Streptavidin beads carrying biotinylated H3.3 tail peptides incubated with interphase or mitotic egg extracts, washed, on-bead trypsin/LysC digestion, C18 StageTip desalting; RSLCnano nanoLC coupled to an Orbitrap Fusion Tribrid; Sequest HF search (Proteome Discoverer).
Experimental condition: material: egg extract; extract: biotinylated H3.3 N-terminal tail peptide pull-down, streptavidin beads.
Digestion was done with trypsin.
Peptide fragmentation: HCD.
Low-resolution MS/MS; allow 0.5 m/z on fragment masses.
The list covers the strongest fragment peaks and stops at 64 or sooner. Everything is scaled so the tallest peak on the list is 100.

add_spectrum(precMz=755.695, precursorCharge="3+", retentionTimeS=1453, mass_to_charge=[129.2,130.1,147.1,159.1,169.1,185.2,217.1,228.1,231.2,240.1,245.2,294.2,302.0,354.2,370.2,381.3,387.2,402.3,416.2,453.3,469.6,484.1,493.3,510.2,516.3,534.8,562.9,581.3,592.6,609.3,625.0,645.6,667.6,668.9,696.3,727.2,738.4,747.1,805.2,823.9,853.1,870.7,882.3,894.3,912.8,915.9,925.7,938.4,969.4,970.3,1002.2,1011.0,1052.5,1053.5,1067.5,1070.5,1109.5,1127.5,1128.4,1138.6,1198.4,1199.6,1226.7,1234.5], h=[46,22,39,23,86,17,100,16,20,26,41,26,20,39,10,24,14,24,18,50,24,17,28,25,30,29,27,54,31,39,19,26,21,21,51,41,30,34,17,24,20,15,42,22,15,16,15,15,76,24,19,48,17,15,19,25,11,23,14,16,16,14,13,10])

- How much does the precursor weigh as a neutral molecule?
  2264.063 Da = 3 × (m/z − 1.00728).

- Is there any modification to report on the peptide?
  None to report.

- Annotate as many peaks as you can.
  147.1: y1
294.2: y2
381.3: y3
510.2: y4
581.3: y5
696.3: y6
882.3: y8
969.4: y9
1070.5: y10
1127.5: y11
1011.0: y19²⁺
245.2: b2
302.0: b3
938.4: b8
1067.5: b9
1138.6: b10
129.2: y1-H2O
493.3: y4-NH3
1052.5: y10-H2O
1109.5: y11-H2O
217.1: a2
970.3: y9 13C
1128.4: y11 13C

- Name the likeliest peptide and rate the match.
  LMGIKHEEEAGTSSVDAESFK
How sure: high, 99%